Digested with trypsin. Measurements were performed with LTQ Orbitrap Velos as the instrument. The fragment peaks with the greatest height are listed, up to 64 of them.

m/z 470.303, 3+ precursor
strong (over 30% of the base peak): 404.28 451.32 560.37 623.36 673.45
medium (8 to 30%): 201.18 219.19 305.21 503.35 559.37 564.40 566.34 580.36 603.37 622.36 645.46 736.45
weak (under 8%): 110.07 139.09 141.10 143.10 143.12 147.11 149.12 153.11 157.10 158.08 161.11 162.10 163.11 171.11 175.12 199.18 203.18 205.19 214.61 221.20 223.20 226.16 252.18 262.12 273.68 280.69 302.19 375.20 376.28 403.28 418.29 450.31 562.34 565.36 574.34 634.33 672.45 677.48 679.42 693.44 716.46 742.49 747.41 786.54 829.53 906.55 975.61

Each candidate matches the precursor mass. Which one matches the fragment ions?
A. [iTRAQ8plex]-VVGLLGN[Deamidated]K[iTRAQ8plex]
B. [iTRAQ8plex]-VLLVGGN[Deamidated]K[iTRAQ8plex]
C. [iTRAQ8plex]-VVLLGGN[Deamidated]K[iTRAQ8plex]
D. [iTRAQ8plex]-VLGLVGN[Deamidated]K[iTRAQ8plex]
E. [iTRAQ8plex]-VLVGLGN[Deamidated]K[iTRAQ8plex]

It is A, [iTRAQ8plex]-VVGLLGN[Deamidated]K[iTRAQ8plex].

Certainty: 99%
Annotated peaks: [(143.12, "internal GL-CO"), (157.10, "internal VG"), (171.11, "internal GL"), (226.16, "y1 2+"), (305.21, "whole tag"), (376.28, "a1"), (404.28, "b1"), (451.32, "y1"), (503.35, "b2"), (560.37, "b3"), (566.34, "y2"), (623.36, "y3"), (645.46, "a4"), (673.45, "b4"), (736.45, "y4"), (906.55, "y6")]